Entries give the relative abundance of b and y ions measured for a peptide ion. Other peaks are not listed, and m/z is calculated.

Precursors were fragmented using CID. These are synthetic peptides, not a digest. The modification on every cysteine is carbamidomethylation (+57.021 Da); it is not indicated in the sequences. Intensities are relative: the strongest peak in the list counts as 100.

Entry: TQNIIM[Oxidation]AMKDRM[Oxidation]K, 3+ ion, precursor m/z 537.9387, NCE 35
691.8513 : 100.0 [y(11)++]
659.8339 : 20.7 [b(11)++]
634.8298 : 14.0 [y(10)++]
578.2878 : 10.6 [y(9)++]
230.1135 : 10.0 [b(2)]
521.7457 : 5.2 [y(8)++]
755.8806 : 3.7 [y(12)++]
733.3516 : 3.6 [b(12)++]
450.2493 : 2.6 [y(3)]
524.2699 : 2.5 [b(9)++]
457.2405 : 2.4 [b(4)]
344.1565 : 2.0 [b(3)]
448.2281 : 1.5 [y(7)++]
565.2762 : 1.2 [y(4)]
581.7834 : 1.0 [b(10)++]
717.3600 : 1.0 [b(6)]
347.1892 : 0.7 [y(5)++]
283.1418 : 0.6 [y(4)++]
570.3246 : 0.6 [b(5)]
788.3971 : 0.5 [b(7)]
225.6283 : 0.5 [y(3)++]
294.1482 : 0.4 [y(2)]
824.4117 : 0.4 [y(6)]
919.4376 : 0.3 [b(8)]
1162.5594 : 0.2 [b(10)]
895.4488 : 0.2 [y(7)]
1042.4843 : 0.1 [y(8)]
1047.5326 : 0.1 [b(9)]

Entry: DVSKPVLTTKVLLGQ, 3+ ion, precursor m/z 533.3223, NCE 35
697.9345 : 100.0 [b(13)++]
641.3925 : 38.1 [b(12)++]
726.4453 : 27.6 [b(14)++]
692.4321 : 19.3 [y(13)++]
317.1819 : 15.2 [y(3)]
204.0979 : 11.6 [y(2)]
739.4349 : 8.8 [b(7)]
626.3508 : 5.8 [b(6)]
657.4294 : 5.0 [y(6)]
758.4771 : 4.9 [y(7)]
215.1026 : 4.8 [b(2)]
215.6185 : 4.8 [b(4)++]
859.5247 : 3.8 [y(8)]
584.8505 : 3.2 [b(11)++]
584.8687 : 3.2 [y(11)++]
420.7449 : 2.7 [b(8)++]
840.4825 : 2.7 [b(8)]
941.5302 : 2.5 [b(9)]
379.7422 : 1.1 [y(7)++]
648.9161 : 1.0 [y(12)++]
471.2687 : 0.8 [b(9)++]
302.1347 : 0.6 [b(3)]
329.2183 : 0.3 [y(6)++]
535.3162 : 0.2 [b(10)++]
1069.6252 : 0.2 [b(10)]
536.3422 : 0.1 [y(10)++]
972.6088 : 0.1 [y(9)]
264.1448 : 0.1 [b(5)++]
527.2824 : 0.1 [b(5)]
1168.6936 : 0.1 [b(11)]
1168.7300 : 0.1 [y(11)]
1071.6772 : 0.1 [y(10)]
529.3344 : 0.1 [y(5)]

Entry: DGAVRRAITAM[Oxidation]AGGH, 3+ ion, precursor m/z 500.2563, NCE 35
672.3461 : 100.0 [b(14)++]
615.3246 : 13.6 [b(12)++]
156.0768 : 10.7 [y(1)]
643.8353 : 10.3 [b(13)++]
488.1922 : 10.2 [y(5)]
663.8566 : 4.9 [y(13)++]
660.2770 : 4.6 [y(7)]
341.1568 : 4.1 [y(4)]
579.8060 : 4.0 [b(11)++]
213.0982 : 3.7 [y(2)]
328.1854 : 2.6 [b(6)++]
420.2459 : 2.6 [b(8)++]
559.2293 : 2.2 [y(6)]
270.1197 : 2.2 [y(3)]
470.7698 : 1.8 [b(9)++]
363.7039 : 1.3 [b(7)++]
506.2883 : 1.3 [b(10)++]
244.0928 : 1.1 [b(3)]
330.6421 : 0.9 [y(7)++]
655.3634 : 0.9 [b(6)]
844.3982 : 0.7 [y(9)]
628.3380 : 0.6 [y(12)++]
578.8038 : 0.6 [y(11)++]
173.0557 : 0.6 [b(2)]
343.1612 : 0.5 [b(4)]
280.1183 : 0.3 [y(6)++]
773.3610 : 0.3 [y(8)]
726.4006 : 0.2 [b(7)]
171.0820 : 0.1 [y(4)++]
250.1348 : 0.1 [b(5)++]

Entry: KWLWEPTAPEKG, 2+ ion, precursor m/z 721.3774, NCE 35
699.3672 : 100.0 [y(7)]
1012.5251 : 94.7 [b(8)]
1014.4891 : 71.5 [y(9)]
1127.5731 : 64.4 [y(10)]
1313.6525 : 55.3 [y(11)]
430.2296 : 52.3 [y(4)]
743.3875 : 45.4 [b(5)]
828.4098 : 33.4 [y(8)]
1238.6205 : 31.9 [b(10)]
614.3449 : 24.8 [b(4)]
683.8613 : 17.5 [b(11)++]
428.2656 : 12.6 [b(3)]
501.2667 : 10.8 [y(5)]
941.4880 : 9.6 [b(7)]
657.3299 : 9.0 [y(11)++]
315.1815 : 8.9 [b(2)]
1109.5779 : 5.5 [b(9)]
602.3144 : 3.6 [y(6)]
840.4403 : 2.6 [b(6)]
619.8138 : 2.1 [b(10)++]
333.1768 : 2.0 [y(3)]
204.1343 : 1.9 [y(2)]
555.2925 : 1.5 [b(9)++]
507.7482 : 0.9 [y(9)++]
471.2476 : 0.7 [b(7)++]
506.7662 : 0.6 [b(8)++]
564.2902 : 0.6 [y(10)++]
350.1872 : 0.2 [y(7)++]

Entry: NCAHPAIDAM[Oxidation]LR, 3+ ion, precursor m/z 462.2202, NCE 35
555.7899 : 100.0 [y(10)++]
451.7419 : 31.5 [y(8)++]
621.3025 : 26.1 [y(5)]
635.8052 : 21.1 [y(11)++]
275.0808 : 19.9 [b(2)]
326.1370 : 12.7 [b(6)++]
483.1769 : 11.9 [b(4)]
506.2755 : 11.7 [y(4)]
902.4764 : 11.0 [y(8)]
311.1549 : 10.5 [y(5)++]
734.3865 : 10.4 [y(6)]
435.2384 : 9.3 [y(3)]
382.6790 : 8.5 [b(7)++]
520.2713 : 6.8 [y(9)++]
288.2030 : 5.4 [y(2)]
440.1925 : 4.9 [b(8)++]
253.6414 : 3.4 [y(4)++]
367.6969 : 2.9 [y(6)++]
651.2668 : 2.6 [b(6)]
175.1190 : 2.0 [y(1)]
605.7708 : 1.7 [b(11)++]
764.3508 : 1.6 [b(7)]
475.7111 : 1.3 [b(9)++]
346.1180 : 1.2 [b(3)]
403.2155 : 0.9 [y(7)++]
290.6185 : 0.8 [b(5)++]
805.4236 : 0.5 [y(7)]
580.2296 : 0.5 [b(5)]
549.2288 : 0.4 [b(10)++]
218.1228 : 0.3 [y(3)++]
242.0921 : 0.3 [b(4)++]
879.3777 : 0.2 [b(8)]
950.4149 : 0.1 [b(9)]
1097.4503 : 0.1 [b(10)]
1039.5353 : 0.1 [y(9)]

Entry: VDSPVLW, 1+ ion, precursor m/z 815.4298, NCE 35
611.3399 : 100.0 [b(6)]
514.3024 : 21.6 [y(4)]
498.2558 : 13.3 [b(5)]
601.3344 : 11.4 [y(5)]
399.1874 : 3.0 [b(4)]
318.1812 : 2.9 [y(2)]
716.3614 : 0.9 [y(6)]
302.1347 : 0.7 [b(3)]
417.2496 : 0.3 [y(3)]

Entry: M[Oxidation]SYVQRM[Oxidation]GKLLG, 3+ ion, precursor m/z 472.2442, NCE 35
590.8290 : 100.0 [y(10)++]
509.2973 : 74.6 [y(9)++]
459.7631 : 63.8 [y(8)++]
634.3450 : 52.3 [y(11)++]
634.3593 : 52.3 [y(6)]
395.7338 : 29.9 [y(7)++]
398.1380 : 20.8 [b(3)]
235.0747 : 14.2 [b(2)]
625.2650 : 13.9 [b(5)]
670.3467 : 7.6 [b(11)++]
557.2626 : 6.7 [b(9)++]
189.1234 : 6.4 [y(2)]
487.3239 : 4.7 [y(5)]
613.8046 : 4.5 [b(10)++]
391.1867 : 4.4 [b(6)++]
302.2074 : 2.9 [y(3)]
464.7044 : 2.7 [b(7)++]
497.2065 : 2.6 [b(4)]
781.3661 : 2.0 [b(6)]
244.1656 : 1.4 [y(5)++]
790.4604 : 0.6 [y(7)]
493.2151 : 0.4 [b(8)++]
928.4016 : 0.2 [b(7)]
918.5189 : 0.2 [y(8)]
985.4230 : 0.1 [b(8)]